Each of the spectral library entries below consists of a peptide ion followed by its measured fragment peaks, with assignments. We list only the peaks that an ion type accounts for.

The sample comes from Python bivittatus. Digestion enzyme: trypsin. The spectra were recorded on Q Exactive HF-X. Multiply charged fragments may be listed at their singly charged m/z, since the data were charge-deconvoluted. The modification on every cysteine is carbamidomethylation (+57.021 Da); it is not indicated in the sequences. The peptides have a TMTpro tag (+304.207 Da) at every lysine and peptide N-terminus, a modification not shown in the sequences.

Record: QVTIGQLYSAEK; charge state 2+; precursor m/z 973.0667
299.171 = 28 [int(IGQ)]
305.214 = 164 [tag ion]
405.278 = 96 [a1]
433.273 = 590 [b1]
451.320 = 364 [y1]
504.346 = 90 [a2]
532.341 = 342 [b2]
562.352 = 22 [y2-H2O]
580.362 = 187 [y2]
605.394 = 26 [a3]
615.379 = 88 [b3-H2O]
633.389 = 413 [b3]
651.400 = 190 [y3]
718.478 = 71 [a4]
728.463 = 116 [b4-H2O]
738.432 = 313 [y4]
746.473 = 292 [b4]
803.495 = 125 [b5]
883.488 = 18 [y5-H2O]
901.495 = 278 [y5]
903.558 = 52 [a6]
931.553 = 320 [b6]
1014.579 = 175 [y6]
1016.643 = 31 [a7]
1044.636 = 228 [b7]
1125.615 = 24 [y7-NH3]
1142.636 = 49 [y7]
1179.706 = 31 [a8]
1182.637 = 20 [y8-NH3]
1199.659 = 366 [y8]
1207.702 = 141 [b8]
1276.722 = 25 [b9-H2O]
1294.732 = 84 [b9]
1312.743 = 112 [y9]
1347.757 = 49 [b10-H2O]
1365.772 = 31 [b10]
1413.791 = 157 [y10]
1494.814 = 86 [b11]
1512.856 = 90 [y11]
1945.125 = 999 [precursor]
Certainty: confident, 99%

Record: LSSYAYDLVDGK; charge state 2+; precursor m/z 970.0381
136.076 = 41 [immonium Y]
305.215 = 252 [tag ion]
350.135 = 19 [int(AYD)]
390.303 = 161 [a1]
418.299 = 406 [b1]
451.320 = 247 [y1]
477.335 = 22 [a2]
505.331 = 161 [b2]
508.342 = 802 [y2]
564.367 = 35 [a3]
574.353 = 56 [b3-H2O]
592.363 = 150 [b3]
623.369 = 344 [y3]
722.437 = 171 [y4]
727.431 = 101 [a4]
737.416 = 76 [b4-H2O]
755.426 = 257 [b4]
798.469 = 22 [a5]
826.464 = 346 [b5]
835.521 = 267 [y5]
950.549 = 142 [y6]
989.527 = 145 [b6]
1104.554 = 576 [b7]
1113.612 = 171 [y7]
1184.647 = 132 [y8]
1189.643 = 19 [a8]
1217.638 = 234 [b8]
1316.708 = 161 [b9]
1347.713 = 55 [y9]
1431.733 = 347 [b10]
1434.741 = 52 [y10]
1488.756 = 31 [b11]
1521.778 = 125 [y11]
1939.066 = 999 [precursor]
Certainty: confident, 99%

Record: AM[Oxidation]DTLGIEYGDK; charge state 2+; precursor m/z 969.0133
305.214 = 226 [tag ion]
348.256 = 73 [a1]
376.251 = 292 [b1]
451.320 = 590 [y1]
459.288 = 47 [b2-CH4SO]
566.347 = 69 [y2]
574.316 = 262 [b3-CH4SO]
623.368 = 261 [y3]
638.314 = 165 [b3]
675.362 = 107 [b4-CH4SO]
739.362 = 82 [b4]
786.432 = 340 [y4]
788.448 = 131 [b5-CH4SO]
845.469 = 187 [b6-CH4SO]
852.445 = 106 [b5]
897.463 = 55 [y5-H2O]
909.467 = 109 [b6]
915.474 = 277 [y5]
958.551 = 162 [b7-CH4SO]
1022.553 = 110 [b7]
1028.560 = 92 [y6]
1085.579 = 283 [y7]
1087.594 = 250 [b8-CH4SO]
1151.591 = 103 [b8]
1198.662 = 137 [y8]
1250.658 = 79 [b9-CH4SO]
1299.711 = 202 [y9]
1314.655 = 45 [b9]
1414.736 = 48 [y10]
1422.705 = 147 [b11-CH4SO]
1486.708 = 77 [b11]
1497.775 = 90 [y11-CH4SO]
1937.021 = 999 [precursor]
Certainty: confident, 99%

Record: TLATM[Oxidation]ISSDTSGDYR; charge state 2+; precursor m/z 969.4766
136.075 = 24 [immonium Y]
158.092 = 22 [y1-NH3]
175.119 = 103 [y1]
305.214 = 58 [tag ion]
321.156 = 56 [y2-NH3]
338.182 = 999 [y2]
378.267 = 34 [a1]
406.262 = 189 [b1]
491.351 = 43 [a2]
501.335 = 23 [b2-H2O]
519.345 = 149 [b2]
580.236 = 21 [y5-NH3]
590.383 = 153 [b3]
597.263 = 31 [y5]
663.435 = 24 [a4]
691.431 = 100 [b4]
698.310 = 304 [y6]
774.468 = 65 [b5-CH4SO]
813.338 = 28 [y7]
838.466 = 43 [b5]
887.551 = 51 [b6-CH4SO]
900.369 = 33 [y8]
951.551 = 31 [b6]
974.584 = 27 [b7-CH4SO]
987.401 = 75 [y9]
1100.485 = 47 [y10]
1176.642 = 74 [b9-CH4SO]
1183.522 = 50 [y11-CH4SO]
1240.640 = 24 [b9]
1284.570 = 75 [y12-CH4SO]
1355.607 = 78 [y13-CH4SO]
1468.691 = 87 [y14-CH4SO]
1536.771 = 112 [b13-CH4SO]
1600.769 = 42 [b13]
1937.941 = 381 [precursor]
Certainty: confident, 99%